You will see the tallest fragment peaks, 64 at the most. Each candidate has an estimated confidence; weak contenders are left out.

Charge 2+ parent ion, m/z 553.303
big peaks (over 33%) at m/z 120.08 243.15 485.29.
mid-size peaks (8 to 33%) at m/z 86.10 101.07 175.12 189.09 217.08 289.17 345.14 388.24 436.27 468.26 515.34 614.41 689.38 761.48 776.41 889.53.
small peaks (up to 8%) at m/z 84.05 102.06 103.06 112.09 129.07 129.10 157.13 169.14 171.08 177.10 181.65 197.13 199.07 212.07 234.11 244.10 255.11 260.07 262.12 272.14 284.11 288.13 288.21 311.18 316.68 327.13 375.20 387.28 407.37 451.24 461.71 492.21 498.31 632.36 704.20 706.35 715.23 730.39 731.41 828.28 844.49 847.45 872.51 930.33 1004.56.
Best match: TDQFVQVLR, confident, 99%
PTMs: none
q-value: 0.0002
Precursor neutral mass: 1104.591 Da
Fragment ions: Q-NH3 immonium = 84.05 | L/I immonium = 86.10 | Q immonium = 101.07 | R-NH3 immonium = 112.09 | F immonium = 120.08 | y1 = 175.12 | a2 = 189.09 | b2-H2O = 199.07 | b2 = 217.08 | internal DQ = 244.10 | y2 = 288.21 | b3-H2O = 327.13 | b3 = 345.14 | internal QFV = 375.20 | y3 = 387.28 | b4 = 492.21 | y4-NH3 = 498.31 | y4 = 515.34 | y5 = 614.41 | y6 = 761.48 | y7-NH3 = 872.51 | y7 = 889.53 | y8 = 1004.56

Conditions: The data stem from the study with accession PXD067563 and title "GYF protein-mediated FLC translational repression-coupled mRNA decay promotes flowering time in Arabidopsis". Species sampled: Arabidopsis thaliana. The sample: material: seedlings; time: 1 week old; genotype: wild type; treatment: GFP-Trap pull-down; extract: GFP-Trap immunoprecipitate, on-bead digest. Digestion of the proteins employed trypsin. Data were collected with HCD fragmentation on Orbitrap Eclipse.